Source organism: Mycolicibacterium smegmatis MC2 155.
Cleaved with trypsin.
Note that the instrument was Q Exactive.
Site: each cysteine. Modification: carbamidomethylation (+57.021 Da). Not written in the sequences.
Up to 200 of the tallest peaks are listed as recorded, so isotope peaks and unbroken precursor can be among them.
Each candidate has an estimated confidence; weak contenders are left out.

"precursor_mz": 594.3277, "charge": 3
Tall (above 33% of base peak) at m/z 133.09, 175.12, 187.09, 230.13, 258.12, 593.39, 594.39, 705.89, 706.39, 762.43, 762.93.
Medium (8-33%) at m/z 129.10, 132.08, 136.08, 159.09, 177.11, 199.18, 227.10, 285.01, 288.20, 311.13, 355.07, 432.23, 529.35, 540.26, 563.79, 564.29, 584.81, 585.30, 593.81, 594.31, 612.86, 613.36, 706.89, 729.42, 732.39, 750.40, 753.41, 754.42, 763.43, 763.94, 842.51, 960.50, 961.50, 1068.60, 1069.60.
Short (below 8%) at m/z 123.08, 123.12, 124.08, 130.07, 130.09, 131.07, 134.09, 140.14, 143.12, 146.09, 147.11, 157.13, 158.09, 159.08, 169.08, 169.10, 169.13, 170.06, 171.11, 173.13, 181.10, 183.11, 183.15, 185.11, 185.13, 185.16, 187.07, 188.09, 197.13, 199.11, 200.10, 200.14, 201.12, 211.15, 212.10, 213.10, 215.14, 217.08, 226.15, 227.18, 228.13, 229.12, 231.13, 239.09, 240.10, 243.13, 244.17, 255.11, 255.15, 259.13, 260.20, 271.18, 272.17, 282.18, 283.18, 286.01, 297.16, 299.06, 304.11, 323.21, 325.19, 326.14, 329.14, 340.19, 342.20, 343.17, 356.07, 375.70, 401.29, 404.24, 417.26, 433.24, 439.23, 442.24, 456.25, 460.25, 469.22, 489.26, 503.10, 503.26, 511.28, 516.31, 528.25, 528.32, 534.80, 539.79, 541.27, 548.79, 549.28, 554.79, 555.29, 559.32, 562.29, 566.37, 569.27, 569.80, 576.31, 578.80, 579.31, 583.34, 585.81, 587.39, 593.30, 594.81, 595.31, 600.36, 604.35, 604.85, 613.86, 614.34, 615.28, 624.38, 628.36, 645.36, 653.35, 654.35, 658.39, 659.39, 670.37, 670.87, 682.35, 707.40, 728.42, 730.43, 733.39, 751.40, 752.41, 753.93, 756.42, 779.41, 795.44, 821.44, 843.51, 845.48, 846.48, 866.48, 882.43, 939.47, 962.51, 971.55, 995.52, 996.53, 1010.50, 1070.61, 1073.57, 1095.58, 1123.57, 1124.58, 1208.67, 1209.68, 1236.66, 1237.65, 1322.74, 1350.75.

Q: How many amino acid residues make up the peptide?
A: Peptide length = 15 residues.

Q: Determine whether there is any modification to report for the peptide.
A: Modifications to report: none.

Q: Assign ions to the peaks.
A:
ion	m/z
y1	175.12
y2	288.20
y3	401.29
y4	529.35
y5	658.39
y6	729.42
y7	842.51
y8	971.55
y9	1068.60
y9^2	534.80
y10^2	612.86
y11^2	670.37
y12^2	705.89
y13^2	762.43
b2	258.12
b8	939.47
b10^2	562.29
y1-17	158.09
y2-17	271.18
y10-17^2	604.35
a2	230.13
int. IA-28	157.13
int. AD-28	159.08
int. IA	185.13
int. AD	187.07
int. PE-28	199.11
int. LL-28	199.18
int. EI-28	215.14
int. PE	227.10
int. LL	227.18
int. EI	243.13
int. AEQ	329.14
int. PEI	340.19
int. ADR	343.17
int. IADR	456.25
int. PEIAE	540.26
imm W	159.09
a2+i	231.13
b2+i	259.13
int. PEIAE+i	541.27
y10-17^2+i	604.85
y10^2+i	613.36
y10^2+2i	613.86
y11^2+i	670.87
y12^2+i	706.39
y12^2+2i	706.89
y12^2+3i	707.40
y6+i	730.43
y13^2+i	762.93
y13^2+2i	763.43
y13^2+3i	763.94
y7+i	843.51
y9+i	1069.60
y9+2i	1070.61

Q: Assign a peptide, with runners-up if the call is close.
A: AWIADRPEIAEQLLR (very strong)

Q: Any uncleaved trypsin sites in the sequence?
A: Missed cleavages: none.

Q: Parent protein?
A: CRP-like cAMP-activated global transcriptional regulator (MSMEI_6029, I7GFH6), residues 111 to 125.

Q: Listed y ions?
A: y1, y2, y3, y4, y5, y6, y7, y8, y9, y10, y11, y12 and y13.

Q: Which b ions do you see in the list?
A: b2, b8 and b10.